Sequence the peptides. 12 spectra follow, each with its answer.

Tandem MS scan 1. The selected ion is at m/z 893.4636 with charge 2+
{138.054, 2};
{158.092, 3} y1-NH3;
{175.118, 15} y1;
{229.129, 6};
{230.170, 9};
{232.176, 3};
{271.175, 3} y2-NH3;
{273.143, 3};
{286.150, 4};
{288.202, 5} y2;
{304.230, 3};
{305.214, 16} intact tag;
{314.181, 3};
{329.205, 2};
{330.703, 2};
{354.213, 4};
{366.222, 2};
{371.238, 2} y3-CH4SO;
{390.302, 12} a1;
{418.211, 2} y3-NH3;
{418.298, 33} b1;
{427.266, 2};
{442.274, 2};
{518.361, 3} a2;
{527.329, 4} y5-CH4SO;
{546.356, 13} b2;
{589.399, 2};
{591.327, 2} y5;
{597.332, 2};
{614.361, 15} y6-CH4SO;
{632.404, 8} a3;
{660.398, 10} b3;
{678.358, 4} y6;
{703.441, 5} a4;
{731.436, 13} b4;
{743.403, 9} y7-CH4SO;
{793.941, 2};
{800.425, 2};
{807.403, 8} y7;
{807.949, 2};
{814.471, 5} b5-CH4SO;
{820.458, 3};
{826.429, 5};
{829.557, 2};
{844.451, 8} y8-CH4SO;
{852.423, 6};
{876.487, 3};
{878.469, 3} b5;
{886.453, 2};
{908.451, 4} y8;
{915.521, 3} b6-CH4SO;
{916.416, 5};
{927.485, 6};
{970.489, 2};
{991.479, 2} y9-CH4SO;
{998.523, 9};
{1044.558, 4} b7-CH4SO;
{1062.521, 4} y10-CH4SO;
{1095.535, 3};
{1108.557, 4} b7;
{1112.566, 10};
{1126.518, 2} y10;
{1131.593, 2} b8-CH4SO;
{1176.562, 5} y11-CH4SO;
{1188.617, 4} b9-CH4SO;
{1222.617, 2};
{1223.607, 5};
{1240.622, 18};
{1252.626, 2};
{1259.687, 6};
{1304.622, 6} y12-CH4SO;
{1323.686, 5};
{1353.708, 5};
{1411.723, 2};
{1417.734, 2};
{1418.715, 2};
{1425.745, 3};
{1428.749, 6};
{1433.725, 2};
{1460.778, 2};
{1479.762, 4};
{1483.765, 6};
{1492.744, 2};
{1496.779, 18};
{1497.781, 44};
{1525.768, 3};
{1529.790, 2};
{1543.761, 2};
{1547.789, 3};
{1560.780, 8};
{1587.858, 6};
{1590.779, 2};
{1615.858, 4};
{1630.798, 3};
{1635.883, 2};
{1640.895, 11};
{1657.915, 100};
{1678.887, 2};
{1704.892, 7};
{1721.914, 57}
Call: [+304.2071]-LQNAM[+15.9949]TESGVM[+15.9949]LR, probability 0.99
Chemical formula: C67[13C]7H129N19[15N]2O25S2; Monoisotopic mass: 1784.9085 Da

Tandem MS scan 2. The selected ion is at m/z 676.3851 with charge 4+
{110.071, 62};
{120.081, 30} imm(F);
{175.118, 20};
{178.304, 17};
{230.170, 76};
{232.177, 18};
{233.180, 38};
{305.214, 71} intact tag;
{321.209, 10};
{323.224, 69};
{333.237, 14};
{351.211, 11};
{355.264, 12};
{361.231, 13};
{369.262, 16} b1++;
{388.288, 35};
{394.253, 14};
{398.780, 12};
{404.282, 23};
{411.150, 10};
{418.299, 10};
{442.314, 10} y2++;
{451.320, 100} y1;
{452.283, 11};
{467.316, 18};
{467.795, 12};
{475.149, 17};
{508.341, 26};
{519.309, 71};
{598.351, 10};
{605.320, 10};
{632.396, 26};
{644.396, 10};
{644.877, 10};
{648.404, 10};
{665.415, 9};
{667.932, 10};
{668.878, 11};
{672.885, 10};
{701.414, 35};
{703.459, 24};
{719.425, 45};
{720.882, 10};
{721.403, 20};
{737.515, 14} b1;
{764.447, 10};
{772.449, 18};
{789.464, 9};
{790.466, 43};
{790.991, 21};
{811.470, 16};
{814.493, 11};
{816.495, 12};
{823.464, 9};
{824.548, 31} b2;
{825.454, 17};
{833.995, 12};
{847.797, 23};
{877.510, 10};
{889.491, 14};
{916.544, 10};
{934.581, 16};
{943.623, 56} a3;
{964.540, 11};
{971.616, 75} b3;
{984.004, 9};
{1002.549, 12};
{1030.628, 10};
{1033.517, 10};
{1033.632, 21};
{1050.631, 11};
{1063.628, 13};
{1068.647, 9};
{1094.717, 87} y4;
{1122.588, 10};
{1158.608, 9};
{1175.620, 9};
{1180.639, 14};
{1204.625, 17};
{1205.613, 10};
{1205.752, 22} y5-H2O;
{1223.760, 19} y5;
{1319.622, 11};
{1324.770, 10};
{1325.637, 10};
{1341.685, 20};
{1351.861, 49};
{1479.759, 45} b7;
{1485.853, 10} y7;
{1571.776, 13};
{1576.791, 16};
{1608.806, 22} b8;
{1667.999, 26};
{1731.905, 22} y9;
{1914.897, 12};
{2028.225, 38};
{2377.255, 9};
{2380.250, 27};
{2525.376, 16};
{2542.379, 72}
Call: [+304.2071]-K[+304.2071]SFPC[+45.9877]FDEPNK[+304.2071]K[+304.2071], probability 0.90

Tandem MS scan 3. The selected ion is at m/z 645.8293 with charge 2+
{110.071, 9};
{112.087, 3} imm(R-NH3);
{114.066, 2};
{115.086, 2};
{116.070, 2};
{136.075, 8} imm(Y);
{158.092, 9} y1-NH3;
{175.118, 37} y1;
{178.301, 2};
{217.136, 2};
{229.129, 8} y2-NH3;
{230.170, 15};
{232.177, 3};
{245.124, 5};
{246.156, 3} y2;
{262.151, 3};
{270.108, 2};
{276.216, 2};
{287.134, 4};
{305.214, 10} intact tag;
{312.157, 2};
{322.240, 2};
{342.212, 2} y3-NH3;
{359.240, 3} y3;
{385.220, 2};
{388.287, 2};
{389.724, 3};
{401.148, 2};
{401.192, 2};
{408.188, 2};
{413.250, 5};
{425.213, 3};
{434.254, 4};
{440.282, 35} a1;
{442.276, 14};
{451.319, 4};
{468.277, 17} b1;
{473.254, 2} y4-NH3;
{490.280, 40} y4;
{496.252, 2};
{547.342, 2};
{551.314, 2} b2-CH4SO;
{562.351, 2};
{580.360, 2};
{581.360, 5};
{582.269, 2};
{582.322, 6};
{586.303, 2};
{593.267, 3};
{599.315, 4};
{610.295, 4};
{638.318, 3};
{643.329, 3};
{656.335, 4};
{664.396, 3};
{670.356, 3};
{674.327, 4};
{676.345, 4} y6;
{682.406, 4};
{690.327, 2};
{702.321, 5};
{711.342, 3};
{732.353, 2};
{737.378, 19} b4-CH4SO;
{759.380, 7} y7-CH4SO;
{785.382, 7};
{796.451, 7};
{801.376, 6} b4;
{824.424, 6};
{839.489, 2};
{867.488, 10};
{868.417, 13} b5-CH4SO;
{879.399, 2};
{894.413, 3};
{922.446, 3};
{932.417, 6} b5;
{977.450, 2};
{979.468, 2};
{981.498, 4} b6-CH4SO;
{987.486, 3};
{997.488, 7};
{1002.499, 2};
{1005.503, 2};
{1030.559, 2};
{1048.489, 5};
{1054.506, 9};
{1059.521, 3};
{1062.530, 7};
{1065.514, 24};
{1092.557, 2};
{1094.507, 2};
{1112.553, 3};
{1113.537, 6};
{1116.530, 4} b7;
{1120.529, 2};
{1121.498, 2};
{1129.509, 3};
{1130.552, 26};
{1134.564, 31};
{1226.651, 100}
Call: [+304.2071]-YM[+15.9949]ADMIAR, probability 0.98
Chemical formula: C49[13C]7H92N12[15N]2O16S2; Monoisotopic mass: 1289.6433 Da

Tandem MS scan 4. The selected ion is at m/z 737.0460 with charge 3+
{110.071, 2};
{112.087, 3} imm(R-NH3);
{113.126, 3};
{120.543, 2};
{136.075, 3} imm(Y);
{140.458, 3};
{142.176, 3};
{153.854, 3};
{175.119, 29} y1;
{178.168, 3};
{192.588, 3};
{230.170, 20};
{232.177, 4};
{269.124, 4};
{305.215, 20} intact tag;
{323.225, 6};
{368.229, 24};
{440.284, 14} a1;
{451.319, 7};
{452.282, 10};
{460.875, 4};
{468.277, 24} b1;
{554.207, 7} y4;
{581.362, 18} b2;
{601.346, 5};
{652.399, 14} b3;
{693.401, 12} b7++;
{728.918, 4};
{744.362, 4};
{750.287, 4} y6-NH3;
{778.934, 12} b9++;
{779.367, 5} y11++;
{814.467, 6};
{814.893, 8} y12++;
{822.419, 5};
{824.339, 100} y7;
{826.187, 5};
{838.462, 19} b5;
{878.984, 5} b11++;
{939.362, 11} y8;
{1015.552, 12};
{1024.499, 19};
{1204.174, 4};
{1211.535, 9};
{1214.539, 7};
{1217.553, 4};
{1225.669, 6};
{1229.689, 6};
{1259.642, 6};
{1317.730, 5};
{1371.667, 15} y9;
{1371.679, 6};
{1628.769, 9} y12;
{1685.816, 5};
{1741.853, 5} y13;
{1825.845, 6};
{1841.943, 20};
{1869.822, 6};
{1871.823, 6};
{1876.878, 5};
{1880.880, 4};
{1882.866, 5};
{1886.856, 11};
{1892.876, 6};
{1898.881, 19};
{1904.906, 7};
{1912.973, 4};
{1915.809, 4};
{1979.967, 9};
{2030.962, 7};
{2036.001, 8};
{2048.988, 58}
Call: [+304.2071]-YLAADK[+304.2071]DGNVTC[+45.9877]ER, probability 0.90

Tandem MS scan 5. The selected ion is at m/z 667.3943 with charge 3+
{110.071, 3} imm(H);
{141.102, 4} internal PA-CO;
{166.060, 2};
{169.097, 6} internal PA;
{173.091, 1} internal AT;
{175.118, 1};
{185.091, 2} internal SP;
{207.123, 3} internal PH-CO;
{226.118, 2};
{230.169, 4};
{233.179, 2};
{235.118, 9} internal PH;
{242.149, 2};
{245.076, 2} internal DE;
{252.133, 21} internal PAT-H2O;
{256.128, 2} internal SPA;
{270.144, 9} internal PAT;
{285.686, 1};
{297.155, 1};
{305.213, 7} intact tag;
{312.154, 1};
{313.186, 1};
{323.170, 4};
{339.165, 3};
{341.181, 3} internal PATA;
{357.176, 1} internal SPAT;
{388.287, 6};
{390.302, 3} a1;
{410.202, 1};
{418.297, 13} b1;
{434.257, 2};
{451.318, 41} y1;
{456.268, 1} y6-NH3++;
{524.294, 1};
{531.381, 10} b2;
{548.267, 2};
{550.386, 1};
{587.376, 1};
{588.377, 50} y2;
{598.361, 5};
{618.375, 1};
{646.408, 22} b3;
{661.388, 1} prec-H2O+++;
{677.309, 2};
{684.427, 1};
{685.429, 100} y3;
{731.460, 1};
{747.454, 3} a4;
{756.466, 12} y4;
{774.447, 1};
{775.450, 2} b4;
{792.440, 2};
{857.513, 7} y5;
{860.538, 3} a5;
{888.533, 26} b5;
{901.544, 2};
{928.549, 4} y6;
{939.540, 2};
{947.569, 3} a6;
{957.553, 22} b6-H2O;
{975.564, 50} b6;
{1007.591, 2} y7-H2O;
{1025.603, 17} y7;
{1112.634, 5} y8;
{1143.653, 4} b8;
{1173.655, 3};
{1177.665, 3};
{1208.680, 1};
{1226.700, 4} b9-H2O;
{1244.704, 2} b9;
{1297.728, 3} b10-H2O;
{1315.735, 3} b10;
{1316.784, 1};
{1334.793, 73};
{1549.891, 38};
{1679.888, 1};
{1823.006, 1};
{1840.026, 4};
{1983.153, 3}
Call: [+304.2071]-LLDELSPATAPHK[+304.2071], probability 0.99
Chemical formula: C78[13C]14H152N18[15N]4O26; Monoisotopic mass: 1999.1599 Da

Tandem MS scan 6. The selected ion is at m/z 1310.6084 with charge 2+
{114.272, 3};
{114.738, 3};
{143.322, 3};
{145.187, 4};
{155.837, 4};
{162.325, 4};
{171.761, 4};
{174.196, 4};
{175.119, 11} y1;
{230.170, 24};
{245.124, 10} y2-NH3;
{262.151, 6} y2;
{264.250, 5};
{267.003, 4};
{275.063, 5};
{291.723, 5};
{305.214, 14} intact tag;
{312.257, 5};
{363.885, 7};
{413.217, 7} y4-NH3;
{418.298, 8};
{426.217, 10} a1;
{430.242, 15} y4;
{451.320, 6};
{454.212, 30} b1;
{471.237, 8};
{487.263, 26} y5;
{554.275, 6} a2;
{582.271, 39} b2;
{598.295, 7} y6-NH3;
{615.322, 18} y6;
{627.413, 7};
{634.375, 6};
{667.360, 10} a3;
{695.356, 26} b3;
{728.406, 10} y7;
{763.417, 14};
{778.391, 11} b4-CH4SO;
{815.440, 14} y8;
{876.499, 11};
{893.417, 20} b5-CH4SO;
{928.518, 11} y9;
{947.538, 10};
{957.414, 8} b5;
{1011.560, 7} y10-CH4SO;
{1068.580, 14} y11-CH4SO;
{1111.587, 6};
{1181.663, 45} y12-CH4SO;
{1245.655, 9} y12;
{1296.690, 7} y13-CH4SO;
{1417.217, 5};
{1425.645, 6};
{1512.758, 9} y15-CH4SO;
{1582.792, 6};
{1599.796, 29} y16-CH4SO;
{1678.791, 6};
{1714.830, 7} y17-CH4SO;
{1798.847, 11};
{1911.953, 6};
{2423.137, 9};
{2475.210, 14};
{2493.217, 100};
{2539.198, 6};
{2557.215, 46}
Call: [+304.2071]-C[+45.9877]QLM[+15.9949]DSSEDLGM[+15.9949]LSIQGPASR, probability 0.90

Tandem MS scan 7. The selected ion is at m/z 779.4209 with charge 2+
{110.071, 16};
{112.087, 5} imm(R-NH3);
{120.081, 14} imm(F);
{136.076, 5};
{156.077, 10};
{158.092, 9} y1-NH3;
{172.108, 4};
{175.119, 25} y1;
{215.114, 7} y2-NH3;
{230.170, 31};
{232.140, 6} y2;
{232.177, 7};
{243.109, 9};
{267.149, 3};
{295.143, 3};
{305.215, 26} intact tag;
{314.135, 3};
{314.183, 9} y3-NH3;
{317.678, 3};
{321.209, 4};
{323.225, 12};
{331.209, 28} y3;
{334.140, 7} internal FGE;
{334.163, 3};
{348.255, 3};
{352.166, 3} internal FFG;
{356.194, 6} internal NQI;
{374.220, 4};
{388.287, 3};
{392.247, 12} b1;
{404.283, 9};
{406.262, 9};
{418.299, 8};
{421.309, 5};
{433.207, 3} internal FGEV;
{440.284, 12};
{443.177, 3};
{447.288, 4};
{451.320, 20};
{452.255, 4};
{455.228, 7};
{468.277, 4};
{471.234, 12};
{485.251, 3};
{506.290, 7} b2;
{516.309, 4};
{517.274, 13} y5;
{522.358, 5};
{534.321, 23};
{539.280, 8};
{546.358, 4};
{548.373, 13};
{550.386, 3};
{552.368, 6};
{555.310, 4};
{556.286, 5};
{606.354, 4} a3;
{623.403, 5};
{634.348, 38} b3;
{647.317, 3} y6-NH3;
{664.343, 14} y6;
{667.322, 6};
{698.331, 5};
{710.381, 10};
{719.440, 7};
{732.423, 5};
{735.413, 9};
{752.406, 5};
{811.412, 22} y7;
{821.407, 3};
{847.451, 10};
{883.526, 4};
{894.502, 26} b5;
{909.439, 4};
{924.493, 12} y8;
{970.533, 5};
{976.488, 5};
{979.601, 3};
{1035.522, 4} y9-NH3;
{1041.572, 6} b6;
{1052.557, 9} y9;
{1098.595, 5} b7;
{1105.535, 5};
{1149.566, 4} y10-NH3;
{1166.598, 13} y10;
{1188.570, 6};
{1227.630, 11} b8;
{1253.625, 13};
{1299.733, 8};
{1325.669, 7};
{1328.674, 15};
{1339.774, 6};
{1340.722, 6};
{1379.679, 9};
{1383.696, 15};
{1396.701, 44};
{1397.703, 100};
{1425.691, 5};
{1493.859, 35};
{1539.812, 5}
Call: [+304.2071]-SNQIFFGEVGR, probability 0.99
Chemical formula: C64[13C]7H109N17[15N]2O20; Monoisotopic mass: 1556.8272 Da

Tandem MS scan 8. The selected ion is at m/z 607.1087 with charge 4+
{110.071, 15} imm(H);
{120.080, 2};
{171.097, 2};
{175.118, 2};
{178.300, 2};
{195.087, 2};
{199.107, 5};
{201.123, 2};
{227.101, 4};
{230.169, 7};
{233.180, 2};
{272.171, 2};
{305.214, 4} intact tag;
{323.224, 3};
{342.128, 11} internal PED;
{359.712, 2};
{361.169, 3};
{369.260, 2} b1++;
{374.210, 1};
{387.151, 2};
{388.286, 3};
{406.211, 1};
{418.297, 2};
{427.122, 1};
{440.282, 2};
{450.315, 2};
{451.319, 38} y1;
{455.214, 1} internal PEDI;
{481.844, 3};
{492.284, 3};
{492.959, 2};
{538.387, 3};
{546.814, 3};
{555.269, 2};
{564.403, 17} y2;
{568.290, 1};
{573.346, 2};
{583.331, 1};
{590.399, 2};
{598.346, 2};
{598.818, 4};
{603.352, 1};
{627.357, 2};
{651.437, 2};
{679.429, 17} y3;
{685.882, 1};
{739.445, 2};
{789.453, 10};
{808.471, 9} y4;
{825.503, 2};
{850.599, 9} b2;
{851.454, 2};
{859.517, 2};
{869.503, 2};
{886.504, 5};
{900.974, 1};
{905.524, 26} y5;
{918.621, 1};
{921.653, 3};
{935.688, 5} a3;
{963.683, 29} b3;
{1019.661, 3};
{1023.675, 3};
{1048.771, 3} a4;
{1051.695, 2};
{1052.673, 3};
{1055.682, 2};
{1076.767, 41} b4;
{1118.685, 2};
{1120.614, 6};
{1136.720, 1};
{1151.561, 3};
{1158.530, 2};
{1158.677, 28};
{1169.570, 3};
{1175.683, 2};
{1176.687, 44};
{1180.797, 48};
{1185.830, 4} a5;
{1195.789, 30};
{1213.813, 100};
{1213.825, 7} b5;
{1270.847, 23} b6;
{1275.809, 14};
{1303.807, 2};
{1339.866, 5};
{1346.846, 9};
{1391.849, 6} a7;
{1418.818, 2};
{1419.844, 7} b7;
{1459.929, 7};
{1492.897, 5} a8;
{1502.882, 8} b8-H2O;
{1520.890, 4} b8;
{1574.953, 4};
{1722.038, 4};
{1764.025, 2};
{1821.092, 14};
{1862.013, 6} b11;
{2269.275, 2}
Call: [+304.2071]-K[+304.2071]LIIHGC[+45.9877]TPEDIK[+304.2071], probability 0.90

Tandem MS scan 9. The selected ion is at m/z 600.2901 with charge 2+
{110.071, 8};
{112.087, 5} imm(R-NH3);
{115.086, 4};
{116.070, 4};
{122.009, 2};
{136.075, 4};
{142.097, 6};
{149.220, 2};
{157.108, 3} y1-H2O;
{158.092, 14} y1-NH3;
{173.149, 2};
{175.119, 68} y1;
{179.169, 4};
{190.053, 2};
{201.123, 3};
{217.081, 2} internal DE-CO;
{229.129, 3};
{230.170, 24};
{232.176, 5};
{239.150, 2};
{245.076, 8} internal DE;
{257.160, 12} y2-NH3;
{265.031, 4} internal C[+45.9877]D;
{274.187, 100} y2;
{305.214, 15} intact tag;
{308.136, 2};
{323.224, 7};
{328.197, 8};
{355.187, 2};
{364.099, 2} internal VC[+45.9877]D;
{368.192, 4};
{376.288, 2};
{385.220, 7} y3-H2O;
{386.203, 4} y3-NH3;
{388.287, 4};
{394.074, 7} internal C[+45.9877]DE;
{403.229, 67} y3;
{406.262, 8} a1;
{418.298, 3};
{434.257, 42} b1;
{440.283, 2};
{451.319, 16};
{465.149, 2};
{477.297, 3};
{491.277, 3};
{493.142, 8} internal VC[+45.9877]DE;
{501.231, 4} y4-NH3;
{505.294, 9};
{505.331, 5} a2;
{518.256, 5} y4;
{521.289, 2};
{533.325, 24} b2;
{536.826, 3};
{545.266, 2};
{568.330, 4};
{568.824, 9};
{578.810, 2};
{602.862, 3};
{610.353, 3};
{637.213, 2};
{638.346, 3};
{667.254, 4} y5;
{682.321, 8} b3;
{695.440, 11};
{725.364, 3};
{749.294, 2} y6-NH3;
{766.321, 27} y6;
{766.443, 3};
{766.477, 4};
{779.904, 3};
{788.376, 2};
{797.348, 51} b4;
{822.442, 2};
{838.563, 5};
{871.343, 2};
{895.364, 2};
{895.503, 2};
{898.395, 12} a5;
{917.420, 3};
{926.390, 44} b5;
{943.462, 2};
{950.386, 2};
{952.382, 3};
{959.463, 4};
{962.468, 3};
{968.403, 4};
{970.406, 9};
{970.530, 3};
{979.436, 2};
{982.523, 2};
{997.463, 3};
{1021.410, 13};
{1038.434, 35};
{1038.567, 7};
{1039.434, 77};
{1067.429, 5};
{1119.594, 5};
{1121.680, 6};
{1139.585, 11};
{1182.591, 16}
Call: [+304.2071]-EVC[+45.9877]DEVR, probability 0.90

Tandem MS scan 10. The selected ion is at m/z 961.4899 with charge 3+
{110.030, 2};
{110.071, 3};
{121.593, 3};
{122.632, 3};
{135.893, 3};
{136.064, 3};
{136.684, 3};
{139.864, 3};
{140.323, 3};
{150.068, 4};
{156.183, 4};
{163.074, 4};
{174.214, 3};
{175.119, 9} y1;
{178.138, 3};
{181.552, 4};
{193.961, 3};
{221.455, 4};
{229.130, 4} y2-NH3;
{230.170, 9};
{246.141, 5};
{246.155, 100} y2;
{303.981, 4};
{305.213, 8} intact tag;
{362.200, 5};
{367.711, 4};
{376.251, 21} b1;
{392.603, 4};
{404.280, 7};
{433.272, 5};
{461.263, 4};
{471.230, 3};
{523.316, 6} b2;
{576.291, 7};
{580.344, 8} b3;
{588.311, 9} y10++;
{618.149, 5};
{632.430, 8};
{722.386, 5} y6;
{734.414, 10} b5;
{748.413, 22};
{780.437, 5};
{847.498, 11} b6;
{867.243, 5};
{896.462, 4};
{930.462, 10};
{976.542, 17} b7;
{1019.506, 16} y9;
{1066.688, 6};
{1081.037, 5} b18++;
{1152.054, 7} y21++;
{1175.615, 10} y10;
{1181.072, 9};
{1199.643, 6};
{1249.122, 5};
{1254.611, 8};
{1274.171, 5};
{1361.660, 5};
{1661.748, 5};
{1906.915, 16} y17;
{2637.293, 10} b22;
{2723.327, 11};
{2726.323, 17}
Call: [+304.2071]-AFGPGLEPTGC[+45.9877]IVDRPAEFTIDAR, probability 0.90

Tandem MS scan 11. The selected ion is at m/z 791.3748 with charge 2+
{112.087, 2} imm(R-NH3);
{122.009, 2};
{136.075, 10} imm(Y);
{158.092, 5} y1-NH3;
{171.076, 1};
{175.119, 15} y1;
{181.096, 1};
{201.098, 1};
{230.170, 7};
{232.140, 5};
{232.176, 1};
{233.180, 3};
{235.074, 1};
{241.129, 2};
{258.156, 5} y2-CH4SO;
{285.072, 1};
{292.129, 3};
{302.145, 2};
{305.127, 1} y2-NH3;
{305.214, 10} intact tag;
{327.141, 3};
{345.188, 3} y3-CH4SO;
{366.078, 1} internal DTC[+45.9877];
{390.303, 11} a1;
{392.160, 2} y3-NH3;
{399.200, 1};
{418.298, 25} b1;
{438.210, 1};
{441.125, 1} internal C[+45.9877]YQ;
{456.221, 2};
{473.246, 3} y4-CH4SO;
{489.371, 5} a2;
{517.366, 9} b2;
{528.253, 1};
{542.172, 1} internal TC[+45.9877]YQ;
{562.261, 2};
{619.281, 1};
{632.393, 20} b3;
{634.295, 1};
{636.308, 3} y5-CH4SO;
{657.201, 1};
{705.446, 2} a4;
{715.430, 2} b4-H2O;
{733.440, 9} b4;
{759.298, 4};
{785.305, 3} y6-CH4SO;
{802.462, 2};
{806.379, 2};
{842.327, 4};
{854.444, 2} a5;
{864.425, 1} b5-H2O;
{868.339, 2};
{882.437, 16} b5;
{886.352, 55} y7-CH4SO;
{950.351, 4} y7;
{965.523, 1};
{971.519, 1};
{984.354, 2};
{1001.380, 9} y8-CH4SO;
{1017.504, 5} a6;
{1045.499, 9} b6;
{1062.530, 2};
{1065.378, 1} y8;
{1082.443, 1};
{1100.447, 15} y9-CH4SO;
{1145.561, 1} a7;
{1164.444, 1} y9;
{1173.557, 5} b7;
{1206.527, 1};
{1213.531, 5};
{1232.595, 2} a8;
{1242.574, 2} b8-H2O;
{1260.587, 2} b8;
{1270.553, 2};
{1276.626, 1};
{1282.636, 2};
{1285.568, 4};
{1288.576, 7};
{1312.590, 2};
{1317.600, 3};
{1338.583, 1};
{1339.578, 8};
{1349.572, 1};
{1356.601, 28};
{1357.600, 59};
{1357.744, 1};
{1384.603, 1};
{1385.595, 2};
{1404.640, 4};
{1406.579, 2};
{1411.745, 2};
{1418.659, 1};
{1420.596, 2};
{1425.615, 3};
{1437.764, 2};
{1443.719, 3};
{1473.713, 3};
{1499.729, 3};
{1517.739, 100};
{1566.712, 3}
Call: [+304.2071]-LVDTC[+45.9877]YQSM[+15.9949]R, probability 0.90

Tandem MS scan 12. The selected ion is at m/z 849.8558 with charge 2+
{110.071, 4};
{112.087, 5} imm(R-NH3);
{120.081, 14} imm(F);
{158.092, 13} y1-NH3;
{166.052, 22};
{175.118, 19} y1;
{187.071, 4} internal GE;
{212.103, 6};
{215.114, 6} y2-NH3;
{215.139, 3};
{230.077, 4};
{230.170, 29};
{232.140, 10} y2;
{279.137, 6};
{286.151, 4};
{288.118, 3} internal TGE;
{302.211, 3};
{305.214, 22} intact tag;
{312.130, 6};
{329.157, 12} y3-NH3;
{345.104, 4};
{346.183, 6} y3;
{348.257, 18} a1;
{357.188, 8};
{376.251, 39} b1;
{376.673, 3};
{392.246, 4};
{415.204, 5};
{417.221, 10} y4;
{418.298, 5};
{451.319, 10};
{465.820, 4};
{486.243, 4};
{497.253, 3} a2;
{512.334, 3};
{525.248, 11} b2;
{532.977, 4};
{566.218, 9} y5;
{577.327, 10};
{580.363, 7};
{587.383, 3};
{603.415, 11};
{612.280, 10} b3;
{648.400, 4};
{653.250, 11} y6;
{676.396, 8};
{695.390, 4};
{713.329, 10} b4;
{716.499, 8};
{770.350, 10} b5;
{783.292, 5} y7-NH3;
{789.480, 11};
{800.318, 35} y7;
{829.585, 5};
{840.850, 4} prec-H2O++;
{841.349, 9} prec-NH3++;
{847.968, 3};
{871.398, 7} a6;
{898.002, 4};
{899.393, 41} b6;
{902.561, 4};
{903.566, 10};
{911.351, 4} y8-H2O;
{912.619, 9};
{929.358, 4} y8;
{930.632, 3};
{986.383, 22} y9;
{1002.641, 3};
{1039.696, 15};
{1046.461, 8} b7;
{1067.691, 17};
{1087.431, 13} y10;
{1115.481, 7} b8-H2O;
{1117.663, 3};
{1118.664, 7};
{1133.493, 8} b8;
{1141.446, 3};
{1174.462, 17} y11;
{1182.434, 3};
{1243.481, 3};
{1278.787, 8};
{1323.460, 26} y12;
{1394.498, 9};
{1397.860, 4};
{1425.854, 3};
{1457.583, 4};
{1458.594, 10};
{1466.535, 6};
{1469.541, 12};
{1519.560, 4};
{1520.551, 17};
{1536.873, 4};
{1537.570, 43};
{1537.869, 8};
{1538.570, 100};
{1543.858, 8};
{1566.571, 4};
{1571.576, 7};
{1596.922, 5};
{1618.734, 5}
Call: [+304.2071]-AC[+45.9877]STGEFSC[+45.9877]ANGR, probability 0.90

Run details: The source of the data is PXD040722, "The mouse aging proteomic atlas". Source organism: Mus musculus. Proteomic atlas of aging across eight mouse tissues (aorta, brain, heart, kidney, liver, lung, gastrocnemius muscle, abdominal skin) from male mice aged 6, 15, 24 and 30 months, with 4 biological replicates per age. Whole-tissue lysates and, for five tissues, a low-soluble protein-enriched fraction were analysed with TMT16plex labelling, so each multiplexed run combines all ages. Digestion: trypsin. The mass spectrometer was Orbitrap Fusion Lumos.